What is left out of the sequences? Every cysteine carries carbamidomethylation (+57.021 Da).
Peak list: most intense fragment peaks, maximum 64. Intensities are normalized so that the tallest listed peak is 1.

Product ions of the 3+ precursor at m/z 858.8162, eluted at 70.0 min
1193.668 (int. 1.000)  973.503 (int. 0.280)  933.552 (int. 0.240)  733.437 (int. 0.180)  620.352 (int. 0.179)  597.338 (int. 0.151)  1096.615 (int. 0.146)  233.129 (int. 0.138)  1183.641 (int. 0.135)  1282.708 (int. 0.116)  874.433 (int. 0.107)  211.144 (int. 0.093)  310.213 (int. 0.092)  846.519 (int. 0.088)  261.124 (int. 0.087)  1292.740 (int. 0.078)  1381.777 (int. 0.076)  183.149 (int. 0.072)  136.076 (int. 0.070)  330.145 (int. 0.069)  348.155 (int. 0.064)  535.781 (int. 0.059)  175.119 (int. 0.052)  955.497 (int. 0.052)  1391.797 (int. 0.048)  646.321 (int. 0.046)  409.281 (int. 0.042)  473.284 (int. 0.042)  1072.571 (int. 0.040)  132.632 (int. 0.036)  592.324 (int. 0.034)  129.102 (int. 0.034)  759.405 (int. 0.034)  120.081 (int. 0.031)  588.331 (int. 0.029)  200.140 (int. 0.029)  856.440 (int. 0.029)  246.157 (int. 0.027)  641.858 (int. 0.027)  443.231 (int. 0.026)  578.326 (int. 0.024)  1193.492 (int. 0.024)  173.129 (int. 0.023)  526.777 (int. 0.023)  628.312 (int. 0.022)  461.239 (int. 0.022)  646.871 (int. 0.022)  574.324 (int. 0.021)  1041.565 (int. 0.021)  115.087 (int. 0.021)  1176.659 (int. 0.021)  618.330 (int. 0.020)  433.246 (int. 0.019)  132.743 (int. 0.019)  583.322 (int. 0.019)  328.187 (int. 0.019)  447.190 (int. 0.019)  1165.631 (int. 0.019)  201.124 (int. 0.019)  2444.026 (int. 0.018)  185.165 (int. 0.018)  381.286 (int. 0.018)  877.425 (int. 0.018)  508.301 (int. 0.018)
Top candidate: AKDMTVLDVPIVVPYSILFNLAR
Posterior probability: 99%
Mods: none; Mass error: -0.9 ppm; Intensity explained: 91%; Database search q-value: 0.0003; Protein's organism: Brassica napus; Observed mass: 2573.427 Da
Fragment ions:
1193.668 (int. 1.000) [y10]  973.503 (int. 0.280) [b9]  933.552 (int. 0.240) [y8]  733.437 (int. 0.180) [y6]  620.352 (int. 0.179) [y5]  597.338 (int. 0.151) [y10^2+]  1096.615 (int. 0.146) [y9]  233.129 (int. 0.138) [internal-PY-CO]  1183.641 (int. 0.135) [b11]  1282.708 (int. 0.116) [b12]  874.433 (int. 0.107) [b8]  211.144 (int. 0.093) [internal-PI]  310.213 (int. 0.092) [internal-VPI]  846.519 (int. 0.088) [y7]  261.124 (int. 0.087) [internal-PY]  1292.740 (int. 0.078) [y11]  1381.777 (int. 0.076) [b13]  183.149 (int. 0.072) [internal-PI-CO]  136.076 (int. 0.070) [imm(Y)]  330.145 (int. 0.069) [internal-PYS-H2O]  348.155 (int. 0.064) [internal-PYS]  535.781 (int. 0.059) [b10^2+]  175.119 (int. 0.052) [y1]  955.497 (int. 0.052) [b9-H2O]  1391.797 (int. 0.048) [y12]  646.321 (int. 0.046) [b6]  409.281 (int. 0.042) [internal-VPIV]  473.284 (int. 0.042) [y4]  1072.571 (int. 0.040) [none]  132.632 (int. 0.036) [none]  592.324 (int. 0.034) [b11^2+]  129.102 (int. 0.034) [none]  759.405 (int. 0.034) [b7]  120.081 (int. 0.031) [imm(F)]  588.331 (int. 0.029) [y10-H2O^2+]  200.140 (int. 0.029) [b2]  856.440 (int. 0.029) [none]  246.157 (int. 0.027) [y2]  641.858 (int. 0.027) [b12^2+]  443.231 (int. 0.026) [none]  578.326 (int. 0.024) [none]  1193.492 (int. 0.024) [none]  173.129 (int. 0.023) [internal-TV-CO]  526.777 (int. 0.023) [b10-H2O^2+]  628.312 (int. 0.022) [b6-H2O]  461.239 (int. 0.022) [internal-PYSI]  646.871 (int. 0.022) [y11^2+]  574.324 (int. 0.021) [internal-PYSIL]  1041.565 (int. 0.021) [none]  115.087 (int. 0.021) [none]  1176.659 (int. 0.021) [none]  618.330 (int. 0.020) [a6]  433.246 (int. 0.019) [none]  132.743 (int. 0.019) [none]  583.322 (int. 0.019) [b11-H2O^2+]  328.187 (int. 0.019) [internal-VLD]  447.190 (int. 0.019) [internal-DMTV]  1165.631 (int. 0.019) [b11-H2O]  201.124 (int. 0.019) [internal-TV]  2444.026 (int. 0.018) [none]  185.165 (int. 0.018) [none]  381.286 (int. 0.018) [none]  877.425 (int. 0.018) [none]  508.301 (int. 0.018) [none]

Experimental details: Conditions of this sample: organism: Brassica napus; material: rapeseed protein isolate; extract: alkaline extraction, acid precipitation, soluble at pH 7.2, ultrafiltration 3 kDa. Cleaved with trypsin. Spectra were acquired by HCD fragmentation; the instrument was Orbitrap Exploris 480.